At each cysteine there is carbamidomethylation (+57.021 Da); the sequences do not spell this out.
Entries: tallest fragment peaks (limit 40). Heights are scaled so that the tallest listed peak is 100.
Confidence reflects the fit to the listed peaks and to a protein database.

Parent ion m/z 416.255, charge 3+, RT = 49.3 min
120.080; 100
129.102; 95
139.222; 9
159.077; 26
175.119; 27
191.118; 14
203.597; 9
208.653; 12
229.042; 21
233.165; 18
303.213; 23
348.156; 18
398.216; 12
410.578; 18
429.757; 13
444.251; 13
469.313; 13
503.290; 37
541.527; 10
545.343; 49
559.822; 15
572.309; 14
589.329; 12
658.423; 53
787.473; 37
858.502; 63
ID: KLFAELEIKR
Match confidence: very strong, 99%
Mods: none
Elemental formula: C58H99N15O15
Explained intensity: 65%
Backbone bonds with an ion: 8 of 9
Neutral mass: 1245.743 Da
Matched peaks: {"120.080": "immonium F", "858.502": "y7", "658.423": "y5", "545.343": "y4", "503.290": "y8^2", "787.473": "y6", "175.119": "y1", "303.213": "y2", "410.578": "p-17^3", "348.156": "int. FAE", "572.309": "b5-17", "429.757": "y7^2", "208.653": "y3^2", "589.329": "b5"}

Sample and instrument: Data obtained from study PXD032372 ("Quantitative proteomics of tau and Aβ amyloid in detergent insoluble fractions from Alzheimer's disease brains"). Source organism: Homo sapiens. Conditions of this sample: material: frontal cortex; clinical group: Alzheimer's disease. Cleaved with Lys-N. For these measurements the instrument was Orbitrap Eclipse and fragmentation was done by HCD.